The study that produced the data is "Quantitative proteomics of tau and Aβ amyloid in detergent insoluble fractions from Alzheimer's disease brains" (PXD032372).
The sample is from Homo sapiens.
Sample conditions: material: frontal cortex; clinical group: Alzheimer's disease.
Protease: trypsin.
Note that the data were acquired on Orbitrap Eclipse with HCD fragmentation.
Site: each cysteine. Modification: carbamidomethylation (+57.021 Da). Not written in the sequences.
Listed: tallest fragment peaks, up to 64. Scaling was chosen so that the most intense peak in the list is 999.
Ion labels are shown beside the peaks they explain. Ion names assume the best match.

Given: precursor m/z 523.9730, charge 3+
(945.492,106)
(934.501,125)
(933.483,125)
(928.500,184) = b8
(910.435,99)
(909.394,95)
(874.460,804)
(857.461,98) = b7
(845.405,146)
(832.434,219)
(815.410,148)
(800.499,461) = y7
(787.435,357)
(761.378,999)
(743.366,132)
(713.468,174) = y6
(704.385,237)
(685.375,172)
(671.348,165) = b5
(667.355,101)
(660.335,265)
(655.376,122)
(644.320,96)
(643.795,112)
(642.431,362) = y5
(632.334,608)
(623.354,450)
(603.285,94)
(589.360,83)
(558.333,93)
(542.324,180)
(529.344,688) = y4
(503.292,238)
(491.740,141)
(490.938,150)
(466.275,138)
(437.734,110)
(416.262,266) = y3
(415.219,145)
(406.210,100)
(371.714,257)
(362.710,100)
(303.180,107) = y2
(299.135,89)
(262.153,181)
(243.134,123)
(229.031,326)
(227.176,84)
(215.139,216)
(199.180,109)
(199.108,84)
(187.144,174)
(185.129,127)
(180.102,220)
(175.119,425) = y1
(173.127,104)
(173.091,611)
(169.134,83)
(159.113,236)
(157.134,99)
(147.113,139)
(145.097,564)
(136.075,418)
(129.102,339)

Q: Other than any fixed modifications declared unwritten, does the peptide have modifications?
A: No.

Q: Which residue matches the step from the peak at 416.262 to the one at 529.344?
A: That is a gap of 113.082, so it matches leucine or isoleucine (L/I) (residue mass 113.084).

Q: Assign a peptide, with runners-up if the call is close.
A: RKQEEVSAIIIQR
Probability correct: 99%
Alternatives: none
Probable co-eluting peptide: TALEEQLSR (2+, m/z 523.78): b2 173.091, y2 262.153, b4 415.219, y4 503.292, y5 632.334, y6 761.378, y7 874.460